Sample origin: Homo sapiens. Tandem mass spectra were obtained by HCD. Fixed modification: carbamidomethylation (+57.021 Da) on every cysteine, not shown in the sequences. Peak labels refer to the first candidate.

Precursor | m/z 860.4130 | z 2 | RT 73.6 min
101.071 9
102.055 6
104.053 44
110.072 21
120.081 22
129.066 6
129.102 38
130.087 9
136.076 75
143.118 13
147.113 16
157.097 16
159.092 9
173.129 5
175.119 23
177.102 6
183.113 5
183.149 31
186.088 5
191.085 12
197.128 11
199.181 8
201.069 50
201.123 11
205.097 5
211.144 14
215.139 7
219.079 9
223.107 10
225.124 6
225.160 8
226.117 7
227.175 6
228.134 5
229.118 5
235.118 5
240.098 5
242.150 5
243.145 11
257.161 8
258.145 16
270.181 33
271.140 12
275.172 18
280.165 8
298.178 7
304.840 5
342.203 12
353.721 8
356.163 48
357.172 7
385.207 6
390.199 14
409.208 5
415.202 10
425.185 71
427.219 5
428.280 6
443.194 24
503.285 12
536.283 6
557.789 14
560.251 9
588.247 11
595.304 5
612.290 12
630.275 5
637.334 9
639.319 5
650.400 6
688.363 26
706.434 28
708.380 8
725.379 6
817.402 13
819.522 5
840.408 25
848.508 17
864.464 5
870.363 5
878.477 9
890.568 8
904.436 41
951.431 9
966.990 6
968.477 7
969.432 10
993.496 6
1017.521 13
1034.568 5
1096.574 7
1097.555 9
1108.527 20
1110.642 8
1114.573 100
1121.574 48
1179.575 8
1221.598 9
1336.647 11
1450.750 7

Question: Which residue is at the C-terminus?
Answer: The residue is lysine (K).

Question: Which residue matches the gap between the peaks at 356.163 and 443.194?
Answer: With a residue mass of 87.032, serine (S) matches the gap of 87.031.

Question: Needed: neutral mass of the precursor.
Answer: 1718.811 Da, calculated as (m/z − 1.00728) × 2.

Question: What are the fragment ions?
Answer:
m/z 1114.573: y_10
m/z 136.076: imm Y
m/z 425.185: b_4-H2O
m/z 201.069: internal MS-H2O
m/z 356.163: b_3
m/z 104.053: imm M
m/z 904.436: y_8
m/z 129.102: y_1-H2O
m/z 183.149: internal PL-CO
m/z 688.363: y_6
m/z 443.194: b_4
m/z 275.172: y_2
m/z 258.145: y_2-NH3
m/z 147.113: y_1
m/z 211.144: internal PL
m/z 390.199: y_3
m/z 557.789: y_10++
m/z 817.402: y_7
m/z 1017.521: y_9
m/z 191.085: internal MS-CO
m/z 503.285: y_4
m/z 197.128: a_2
m/z 201.123: internal LS
m/z 588.247: b_5-H2O
m/z 415.202: a_4
m/z 130.087: y_1-NH3
m/z 1097.555: y_10-NH3
m/z 101.071: imm Q
m/z 219.079: internal MS
m/z 280.165: internal PLS-H2O
m/z 257.161: y_2-H2O
m/z 1096.574: y_10-H2O
m/z 298.178: internal PLS
m/z 102.055: imm E
m/z 225.124: b_2
m/z 229.118: internal LD
m/z 409.208: y_7++
m/z 173.129: internal LS-CO
m/z 183.113: internal LS-H2O
m/z 242.150: internal QL
m/z 639.319: y_11++
m/z 186.088: internal GQ
m/z 427.219: internal PLSE

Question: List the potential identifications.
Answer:
1. [-17.0265]-QLMSYPLSEGQLDQK - 99%

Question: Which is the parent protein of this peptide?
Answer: Liver carboxylesterase 1 (CES1, P23141), residues 362 to 376.

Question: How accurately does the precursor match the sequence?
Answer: Referenced to the computed m/z of 860.4165, the error is -4.1 ppm.

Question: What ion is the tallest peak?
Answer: The ion y_10 gives the peak at m/z 1114.573; it corresponds to the last 10 residues (PLSEGQLDQK), charge 1+.

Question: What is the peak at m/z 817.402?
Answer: The m/z 817.402 peak is y_7, meaning the last 7 residues (EGQLDQK), charge 1+.